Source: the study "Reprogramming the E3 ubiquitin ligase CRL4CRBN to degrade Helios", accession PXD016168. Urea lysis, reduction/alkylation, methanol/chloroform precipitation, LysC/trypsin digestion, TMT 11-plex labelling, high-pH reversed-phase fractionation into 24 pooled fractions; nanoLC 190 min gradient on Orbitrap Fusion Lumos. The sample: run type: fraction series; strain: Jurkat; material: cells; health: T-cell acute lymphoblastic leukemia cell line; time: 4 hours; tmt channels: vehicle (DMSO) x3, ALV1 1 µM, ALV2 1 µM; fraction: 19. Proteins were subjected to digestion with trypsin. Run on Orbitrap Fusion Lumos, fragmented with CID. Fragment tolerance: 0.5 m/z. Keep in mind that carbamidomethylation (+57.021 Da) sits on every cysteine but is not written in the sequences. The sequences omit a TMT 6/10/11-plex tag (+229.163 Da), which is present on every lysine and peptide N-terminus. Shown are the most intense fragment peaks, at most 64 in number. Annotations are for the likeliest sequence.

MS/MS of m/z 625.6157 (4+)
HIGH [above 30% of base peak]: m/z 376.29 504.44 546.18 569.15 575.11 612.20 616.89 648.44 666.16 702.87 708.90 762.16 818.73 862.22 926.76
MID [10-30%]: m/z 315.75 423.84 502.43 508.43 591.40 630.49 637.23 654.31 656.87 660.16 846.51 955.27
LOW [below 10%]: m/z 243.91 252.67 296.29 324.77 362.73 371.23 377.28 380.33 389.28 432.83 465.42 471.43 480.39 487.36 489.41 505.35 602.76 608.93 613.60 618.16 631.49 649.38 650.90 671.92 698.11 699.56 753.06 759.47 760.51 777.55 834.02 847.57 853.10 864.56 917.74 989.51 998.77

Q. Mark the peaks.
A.
* 376.29 = y1 +K
* 504.44 = y2 +Q
* 591.40 = y3 +S
* 648.44 = y4 +G
* 777.55 = y5 +E
* 864.56 = y6 +S
* 654.31 = b7^2+
* 698.11 = b8^2+ +S
* 762.16 = b9^2+ +Q
* 508.43 = b9^3+
* 818.73 = b10^2+ +L
* 546.18 = b10^3+
* 862.22 = b11^2+ +S
* 575.11 = b11^3+
* 926.76 = b12^2+ +E
* 955.27 = b13^2+ +G
* 637.23 = b13^3+
* 998.77 = b14^2+ +S
* 666.16 = b14^3+
* 487.36 = y2-NH3
* 630.49 = y4-H2O
* 759.47 = y5-H2O
* 846.51 = y6-H2O
* 708.90 = b15^3+ or y11-H2O^2+
* 377.28 = y1 iso1
* 505.35 = y2 iso1
* 649.38 = y4 iso1
* 847.57 = y6-H2O iso1

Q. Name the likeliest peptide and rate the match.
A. HKLEVLESQLSEGSQK
Probability correct: 99%